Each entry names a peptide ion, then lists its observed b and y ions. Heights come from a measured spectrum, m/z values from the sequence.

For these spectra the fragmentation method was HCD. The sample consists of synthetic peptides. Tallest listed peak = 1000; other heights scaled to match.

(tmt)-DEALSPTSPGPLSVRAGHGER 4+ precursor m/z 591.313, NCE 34
175.119 80 (y1)
181.095 90 (y3 2+)
345.197 30 (b1)
393.551 70 (y11 3+)
441.239 10 (y8 2+)
444.909 160 (y13 3+)
473.920 20 (y14 3+)
474.240 130 (b2)
484.755 50 (y9 2+)
539.953 50 (y16 3+)
541.297 30 (y10 2+)
545.277 400 (b3)
555.263 10 (y5)
589.823 160 (y11 2+)
618.334 290 (y12 2+)
626.300 20 (y6)
658.361 520 (b4)
666.860 1000 (y13 2+)
710.376 400 (y14 2+)
745.393 420 (b5)
760.900 240 (y15 2+)
809.426 240 (y16 2+)
852.942 40 (y17 2+)
943.493 10 (b7)
1030.525 10 (b8)

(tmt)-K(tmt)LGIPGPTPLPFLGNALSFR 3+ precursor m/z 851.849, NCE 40
175.119 130 (y1)
294.218 50 (b1 2+)
322.187 50 (y2)
350.760 80 (b2 2+)
379.270 610 (b3 2+)
409.219 50 (y3)
435.812 530 (b4 2+)
484.339 30 (b5 2+)
512.850 480 (b6 2+)
522.303 60 (y4)
587.428 270 (b1)
593.341 60 (y5)
611.900 240 (b8 2+)
700.512 160 (b2)
707.383 60 (y6)
716.968 40 (b10 2+)
757.534 700 (b3)
764.405 280 (y7)
870.618 590 (b4)
877.489 280 (y8)
1024.557 130 (y9)
1121.610 1000 (y10)
1222.792 50 (b8)
1234.694 100 (y11)
1331.747 440 (y12)
1432.795 60 (y13)
1529.848 40 (y14)
1586.869 50 (y15)
1683.922 140 (y16)

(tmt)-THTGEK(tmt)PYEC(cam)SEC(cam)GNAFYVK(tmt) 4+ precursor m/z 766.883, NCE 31
319.707 40 (y3 2+)
331.218 20 (b1)
376.276 600 (y1)
378.198 20 (b5 2+)
393.242 30 (y4 2+)
468.277 40 (b2)
475.344 810 (y2)
501.273 40 (b9 3+)
554.617 20 (b10 3+)
556.827 360 (b6 2+)
569.324 20 (b3)
583.627 20 (b11 3+)
626.642 110 (b12 3+)
638.407 1000 (y3)
679.985 100 (b13 3+)
686.885 100 (b8 2+)
698.992 120 (b14 3+)
737.007 660 (b15 3+)
751.406 210 (b9 2+)
760.686 960 (b16 3+)
785.476 530 (y4)
809.708 50 (b17 3+)
831.422 110 (b10 2+)
856.513 120 (y5)
874.938 80 (b11 2+)
939.459 320 (b12 2+)
970.556 30 (y6)
1019.474 100 (b13 2+)
1027.577 50 (y7)
1047.985 140 (b14 2+)
1105.006 280 (b15 2+)
1112.646 30 (b6)
1140.525 370 (b16 2+)
1187.608 20 (y8)
1214.059 140 (b17 2+)
1295.591 20 (b18 2+)

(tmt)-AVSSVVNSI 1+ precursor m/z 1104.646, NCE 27
301.207 160 (b1)
333.177 10 (y3)
400.276 380 (b2)
432.245 20 (y4)
487.308 220 (b3)
574.340 370 (b4)
673.408 970 (b5)
705.378 10 (y7)
772.477 1000 (b6)
804.446 20 (y8)
886.520 490 (b7)
973.552 370 (b8)

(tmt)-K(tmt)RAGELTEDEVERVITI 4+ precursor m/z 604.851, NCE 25
132.102 137 (y1)
233.150 397 (y2)
405.592 14 (b7 3+)
415.261 14 (y7 2+)
448.606 96 (b8 3+)
486.949 123 (b9 3+)
529.963 260 (b10 3+)
562.986 96 (b11 3+)
601.403 27 (y5)
606.000 41 (b12 3+)
607.885 27 (b7 2+)
658.034 41 (b13 3+)
672.406 55 (b8 2+)
691.056 247 (b14 3+)
728.751 1000 (b15 3+)
729.919 68 (b9 2+)
730.446 151 (y6)
762.434 562 (b16 3+)
794.441 123 (b10 2+)
829.514 68 (y7)
843.975 14 (b11 2+)
958.557 14 (y8)
1073.584 14 (y9)

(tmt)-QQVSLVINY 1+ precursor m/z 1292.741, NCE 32
358.229 230 (b1)
486.287 480 (b2)
585.356 430 (b3)
672.388 730 (b4)
785.472 930 (b5)
884.540 1000 (b6)
997.624 330 (b7)
1111.667 140 (b8)

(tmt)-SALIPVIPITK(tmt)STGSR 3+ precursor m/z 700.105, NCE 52
175.119 100 (y1)
262.151 20 (y2)
317.202 330 (b1)
319.172 30 (y3)
388.239 910 (b2)
420.220 30 (y4)
501.323 1000 (b3)
507.252 30 (y5)
588.351 10 (y9 2+)
614.407 390 (b4)
711.460 20 (b5)
810.529 10 (b6)
1175.695 30 (y9)

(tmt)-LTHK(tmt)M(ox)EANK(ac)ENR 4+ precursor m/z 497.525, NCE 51
175.119 360 (y1)
289.162 340 (y2)
291.184 390 (b3 2+)
313.544 230 (b4 3+)
343.254 680 (b1)
362.556 20 (b5 3+)
418.204 180 (y3)
444.302 1000 (b2)
469.813 220 (b4 2+)
581.361 90 (b3)
588.310 110 (y4)
702.353 110 (y5)
773.390 80 (y6)
902.433 40 (y7)

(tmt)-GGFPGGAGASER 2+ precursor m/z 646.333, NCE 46
175.119 1000 (y1)
287.192 280 (b1)
304.162 90 (y2)
344.213 680 (b2)
391.194 70 (y3)
462.231 60 (y4)
491.282 860 (b3)
519.252 60 (y5)
588.334 30 (b4)
590.289 60 (y6)
645.356 140 (b5)
647.311 90 (y7)
702.377 590 (b6)
704.332 130 (y8)
773.414 140 (b7)
801.385 340 (y9)
830.436 230 (b8)
901.473 50 (b9)
948.453 30 (y10)
988.505 30 (b10)
1005.475 40 (y11)

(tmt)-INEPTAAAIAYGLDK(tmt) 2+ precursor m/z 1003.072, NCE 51
343.254 1000 (b1)
376.276 600 (y1)
457.297 680 (b2)
491.303 90 (y2)
586.340 400 (b3)
604.387 20 (y3)
661.408 50 (y4)
683.393 80 (b4)
784.440 110 (b5)
824.472 30 (y5)
855.477 110 (b6)
895.509 20 (y6)
926.514 90 (b7)
997.552 40 (b8)

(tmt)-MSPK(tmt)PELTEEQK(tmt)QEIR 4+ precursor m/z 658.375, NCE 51
175.119 1000 (y1)
288.203 740 (y2)
361.211 750 (b1)
417.246 80 (y3)
448.243 730 (b2)
451.785 470 (y5 2+)
515.814 20 (y6 2+)
545.304 130 (y4)
564.828 360 (b6 2+)
580.335 30 (y7 2+)
621.370 90 (b7 2+)
671.894 40 (b8 2+)
695.380 10 (y9 2+)
728.419 30 (y14 3+)
736.415 40 (b9 2+)
757.430 10 (y15 3+)
800.936 30 (b10 2+)
864.970 30 (y12 2+)
902.553 50 (b4)
1030.621 60 (y6)
1159.663 40 (y7)
1288.706 20 (y8)
1389.754 20 (y9)
1502.838 20 (y10)
1728.924 40 (b11)

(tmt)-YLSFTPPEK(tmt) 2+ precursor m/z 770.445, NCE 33
350.216 30 (y4 2+)
376.276 170 (y1)
393.234 310 (b1)
505.318 30 (y2)
506.318 230 (b2)
593.350 200 (b3)
602.371 140 (y3)
699.424 1000 (y4)
740.418 230 (b4)
800.472 180 (y5)
841.466 430 (b5)
947.540 70 (y6)
1034.572 130 (y7)
1035.571 50 (b7)
1147.656 80 (y8)
1164.614 30 (b8)